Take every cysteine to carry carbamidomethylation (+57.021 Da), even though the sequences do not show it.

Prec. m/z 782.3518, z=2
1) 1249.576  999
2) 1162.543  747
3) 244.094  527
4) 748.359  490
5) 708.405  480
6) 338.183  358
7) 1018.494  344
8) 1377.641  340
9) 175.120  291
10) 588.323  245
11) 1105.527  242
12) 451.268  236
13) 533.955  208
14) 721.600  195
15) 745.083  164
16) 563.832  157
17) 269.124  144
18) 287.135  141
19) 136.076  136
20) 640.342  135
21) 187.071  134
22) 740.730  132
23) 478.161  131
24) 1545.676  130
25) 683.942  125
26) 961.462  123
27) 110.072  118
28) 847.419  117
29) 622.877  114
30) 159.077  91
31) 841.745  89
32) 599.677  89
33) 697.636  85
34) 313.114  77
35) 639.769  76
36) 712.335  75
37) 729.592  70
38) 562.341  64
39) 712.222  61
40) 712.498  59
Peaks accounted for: 175.120: y1 +R; 338.183: y2 +Y; 451.268: y3 +L; 588.323: y4 +H; 748.359: y5 +C; 847.419: y6 +V; 961.462: y7 +N; 1018.494: y8 +G; 1105.527: y9 +S; 1162.543: y10 +G; 1249.576: y11 +S; 1377.641: y13 +GA; 187.071: b2 +AD; 244.094: b3 +G; 159.077: a2; 110.072: Imm-H; 136.076: Imm-Y
Candidates:
* ADGASGSGNVCHLYR, probability 99%
Modified residues: only the fixed ones | Formula: C63H98N22O23S | Precursor mass error: -0.3 ppm | Backbone bonds with an ion: 13 of 14 | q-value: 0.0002 | Protein's organism: Trypanosoma brucei

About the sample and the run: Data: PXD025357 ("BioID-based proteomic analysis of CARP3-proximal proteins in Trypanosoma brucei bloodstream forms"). Species sampled: Trypanosoma brucei. BioID streptavidin enrichment; short SDS-PAGE single band, reduction, alkylation, in-gel trypsin digest; nanoLC C18 108 min gradient on Q Exactive, positive mode, top-12 data-dependent HCD. The protein sample was treated with trypsin for digestion. Instrument of acquisition: Q Exactive. Where isotope peaks gave a fragment's charge, it was converted to its singly charged m/z.